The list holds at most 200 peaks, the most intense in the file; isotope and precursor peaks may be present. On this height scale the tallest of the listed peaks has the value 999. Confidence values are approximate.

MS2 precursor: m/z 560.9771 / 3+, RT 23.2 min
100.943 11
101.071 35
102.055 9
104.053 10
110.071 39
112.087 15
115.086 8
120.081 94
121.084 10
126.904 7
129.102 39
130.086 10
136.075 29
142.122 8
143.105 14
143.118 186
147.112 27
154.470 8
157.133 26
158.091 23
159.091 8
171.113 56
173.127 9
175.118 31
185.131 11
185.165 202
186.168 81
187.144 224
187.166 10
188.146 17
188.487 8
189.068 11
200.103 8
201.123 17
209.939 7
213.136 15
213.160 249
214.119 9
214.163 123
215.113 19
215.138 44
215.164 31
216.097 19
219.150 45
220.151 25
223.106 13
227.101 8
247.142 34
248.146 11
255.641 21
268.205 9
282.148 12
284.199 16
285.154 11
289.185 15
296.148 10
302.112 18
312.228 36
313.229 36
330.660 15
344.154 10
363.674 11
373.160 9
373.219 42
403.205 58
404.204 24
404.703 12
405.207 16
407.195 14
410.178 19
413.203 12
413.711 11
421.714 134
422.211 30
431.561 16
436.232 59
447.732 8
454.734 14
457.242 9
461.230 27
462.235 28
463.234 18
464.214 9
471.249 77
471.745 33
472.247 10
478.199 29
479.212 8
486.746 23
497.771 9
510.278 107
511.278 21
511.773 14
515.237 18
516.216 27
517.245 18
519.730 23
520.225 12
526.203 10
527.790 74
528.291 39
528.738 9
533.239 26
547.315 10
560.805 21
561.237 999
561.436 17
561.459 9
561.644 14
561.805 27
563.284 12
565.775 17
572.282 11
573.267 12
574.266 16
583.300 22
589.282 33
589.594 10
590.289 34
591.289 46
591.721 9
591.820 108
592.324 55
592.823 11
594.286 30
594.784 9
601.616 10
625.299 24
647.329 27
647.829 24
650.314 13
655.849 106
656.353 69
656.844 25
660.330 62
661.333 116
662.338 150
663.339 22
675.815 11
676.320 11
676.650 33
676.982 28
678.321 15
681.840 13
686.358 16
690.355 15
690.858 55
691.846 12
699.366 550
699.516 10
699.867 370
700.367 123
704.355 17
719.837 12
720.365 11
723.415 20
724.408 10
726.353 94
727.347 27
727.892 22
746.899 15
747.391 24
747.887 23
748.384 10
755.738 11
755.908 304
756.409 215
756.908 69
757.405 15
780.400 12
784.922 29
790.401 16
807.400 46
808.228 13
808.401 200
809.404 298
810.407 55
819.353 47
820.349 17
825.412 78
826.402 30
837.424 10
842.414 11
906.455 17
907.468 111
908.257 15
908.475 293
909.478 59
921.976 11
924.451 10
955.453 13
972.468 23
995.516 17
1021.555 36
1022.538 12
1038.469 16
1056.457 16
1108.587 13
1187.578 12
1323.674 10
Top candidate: GIISQQLVPRADGNGR
Posterior probability: 99%
Chemical formula: C70H121N25O23
Monoisotopic mass: 1679.9067 Da
Intensity explained: 32%
Bond coverage: 9 of 15
Protein match: Twitching motility protein (Amuc_0165, B2ULW5)
Location: 270-285
Species: Akkermansia muciniphila
Order not fixed by the main ion series: G1-I2, P9-D12, G13-G15
Peak assignments: {"101.071": "imm Q", "112.087": "imm R-NH3", "143.118": "a2", "158.091": "y1-NH3", "171.113": "b2", "175.118": "y1", "215.113": "y2-NH3", "284.199": "b3", "344.154": "internal SQQ", "403.205": "y4", "413.203": "y8-NH3²⁺", "421.714": "y8²⁺", "457.242": "internal ISQQ", "471.249": "y9²⁺", "527.790": "y10²⁺", "528.291": "y10²⁺ isotope", "591.820": "y11²⁺", "592.324": "y11²⁺ isotope", "592.823": "y11²⁺ 2nd isotope", "655.849": "y12²⁺", "656.353": "y12²⁺ isotope", "690.355": "y13-H2O²⁺", "690.858": "y13-NH3²⁺", "699.366": "y13²⁺", "699.867": "y13²⁺ isotope", "700.367": "y13²⁺ 2nd isotope", "746.899": "y14-H2O²⁺", "747.391": "y14-NH3²⁺", "747.887": "y14-NH3²⁺ isotope", "748.384": "y14-NH3²⁺ 2nd isotope", "755.908": "y14²⁺", "756.409": "y14²⁺ isotope", "756.908": "y14²⁺ 2nd isotope", "757.405": "y14²⁺ 3rd isotope"}
Probable co-eluting peptide: VLVFAQGDAAK, charge 2, m/z 559.81; its peaks: y1 147.112, b2 213.160, y3 289.185, b3 312.228, y7 660.330, y8 807.400

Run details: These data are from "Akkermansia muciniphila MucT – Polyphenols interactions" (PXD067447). Sample source (organism): Akkermansia muciniphila ATCC BAA-835. The study examines how the gut bacterium Akkermansia muciniphila MucT adapts at the proteome level to dietary proanthocyanidins, with attention to iron acquisition and xenosiderophore uptake. Cultures were grown in basal medium with cranberry PACs, grape skin PACs, urolithin A or a vehicle control, in triplicate, and harvested after 12 and 21 hours. The sample: strain: MucT (ATCC BAA-835); material: cells; medium: basal medium; treatment: vehicle control; time: 12 h. The digesting enzyme was trypsin. Instrument used: Orbitrap Exploris 480. Fragmentation used: HCD.